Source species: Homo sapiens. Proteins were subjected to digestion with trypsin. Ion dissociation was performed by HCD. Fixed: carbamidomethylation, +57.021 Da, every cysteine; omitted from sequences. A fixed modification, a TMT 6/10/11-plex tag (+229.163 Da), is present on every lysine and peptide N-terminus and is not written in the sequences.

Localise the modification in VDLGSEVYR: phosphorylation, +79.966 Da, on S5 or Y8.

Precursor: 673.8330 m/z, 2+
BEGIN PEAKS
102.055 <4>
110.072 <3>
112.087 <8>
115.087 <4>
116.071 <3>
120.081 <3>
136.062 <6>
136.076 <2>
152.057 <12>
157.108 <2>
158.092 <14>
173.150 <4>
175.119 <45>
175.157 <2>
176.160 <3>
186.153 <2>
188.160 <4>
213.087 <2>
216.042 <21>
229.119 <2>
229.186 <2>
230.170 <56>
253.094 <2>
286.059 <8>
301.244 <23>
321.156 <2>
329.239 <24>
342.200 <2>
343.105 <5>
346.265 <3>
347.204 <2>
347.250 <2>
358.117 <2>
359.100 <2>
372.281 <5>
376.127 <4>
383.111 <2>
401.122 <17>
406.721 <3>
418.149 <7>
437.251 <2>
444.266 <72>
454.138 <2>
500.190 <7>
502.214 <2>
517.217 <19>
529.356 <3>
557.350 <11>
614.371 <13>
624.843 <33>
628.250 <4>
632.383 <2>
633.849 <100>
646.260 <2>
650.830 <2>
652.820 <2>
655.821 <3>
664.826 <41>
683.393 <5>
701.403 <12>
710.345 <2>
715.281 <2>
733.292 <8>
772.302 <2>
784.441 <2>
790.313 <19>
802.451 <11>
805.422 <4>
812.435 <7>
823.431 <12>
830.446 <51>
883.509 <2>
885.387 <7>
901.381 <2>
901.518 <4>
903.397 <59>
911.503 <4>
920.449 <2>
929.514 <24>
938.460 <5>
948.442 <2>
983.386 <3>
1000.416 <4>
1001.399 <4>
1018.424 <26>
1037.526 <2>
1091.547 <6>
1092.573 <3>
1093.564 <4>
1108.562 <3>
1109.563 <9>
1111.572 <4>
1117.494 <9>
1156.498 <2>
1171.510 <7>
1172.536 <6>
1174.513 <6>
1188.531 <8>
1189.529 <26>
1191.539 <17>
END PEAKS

There is a fit between y3 at 517.217, b6 at 830.446 and b7 at 929.514 and Y8, and none between y3 at 517.217, b6 at 830.446 and b7 at 929.514 and S5. Y8 is the site: VDLGSEVY(ph)R.

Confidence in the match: very high, 99%
Assignments: b2 = 444.266, y7 = 903.397, tag ion = 230.170, b6 = 830.446, y1 = 175.119, prec-H2O++ = 664.826, prec-H3PO4++ = 624.843, y8 = 1018.424, b1 = 329.239, b7 = 929.514, a1 = 301.244, Imm-Y(ph) = 216.042, y3 = 517.217, y6 = 790.313, y2-NH3 = 401.122, y1-NH3 = 158.092, b4 = 614.371, b5 = 701.403, a6 = 802.451, b3 = 557.350, y5 = 733.292, Imm-R-NH3 = 112.087, y3-NH3 = 500.190, b6-H2O = 812.435, y2 = 418.149, y7-H2O = 885.387, b8 = 1172.536, b5-H2O = 683.393, int(VY(ph)) = 343.105, y8-H2O = 1000.416, y4-H2O = 628.250, y8-NH3 = 1001.399, Imm-E = 102.055, a7 = 901.518, b7-H2O = 911.503, a3 = 529.356, Imm-Y = 136.076, y6-H2O = 772.302, y5-H2O = 715.281, int(DL) = 229.119, y1-H2O = 157.108, y4 = 646.260